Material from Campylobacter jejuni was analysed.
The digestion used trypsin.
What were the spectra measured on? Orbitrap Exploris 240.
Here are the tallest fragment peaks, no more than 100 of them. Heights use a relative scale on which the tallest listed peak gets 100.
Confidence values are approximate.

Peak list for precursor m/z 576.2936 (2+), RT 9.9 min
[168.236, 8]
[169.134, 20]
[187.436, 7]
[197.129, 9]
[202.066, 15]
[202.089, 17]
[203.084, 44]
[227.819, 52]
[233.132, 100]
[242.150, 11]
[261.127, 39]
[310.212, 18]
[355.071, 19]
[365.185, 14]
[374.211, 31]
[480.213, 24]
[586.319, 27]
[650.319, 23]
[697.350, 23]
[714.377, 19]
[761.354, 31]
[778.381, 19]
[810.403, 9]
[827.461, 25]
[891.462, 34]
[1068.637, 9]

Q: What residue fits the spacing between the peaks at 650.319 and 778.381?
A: Taking the difference yields 128.062, in agreement with glutamine (Q), residue mass 128.059.

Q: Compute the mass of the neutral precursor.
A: Neutral mass: 1150.573 Da; formula: (m/z − 1.00728) × 2.

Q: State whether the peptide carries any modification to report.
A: Reportable modification: yes; oxidation on M1 and oxidation on M8.

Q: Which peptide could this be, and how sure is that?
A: M[+15.9949]LLQAVDM[+15.9949]AK
ID confidence: almost certain
Other possibilities: none

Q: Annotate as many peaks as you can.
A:
a2: 233.132
b2: 261.127
y8: 891.462
y7-17: 761.354
b3: 374.211
y6-64: 586.319
y8-64: 827.461
y4: 480.213
y6: 650.319
y7-64: 714.377
y7: 778.381
b3-64: 310.212
y3: 365.185
internal-LQ: 242.150
b2-64: 197.129

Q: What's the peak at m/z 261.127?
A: Peak m/z 261.127 -> b2: the first 2 residues (ML), charge 1+.

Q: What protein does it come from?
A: nitrite reductase (cytochrome; ammonia-forming) (F2N15_05430, A0A6C7UN35), residues 517 to 526; number of other genes with the same peptide: 2.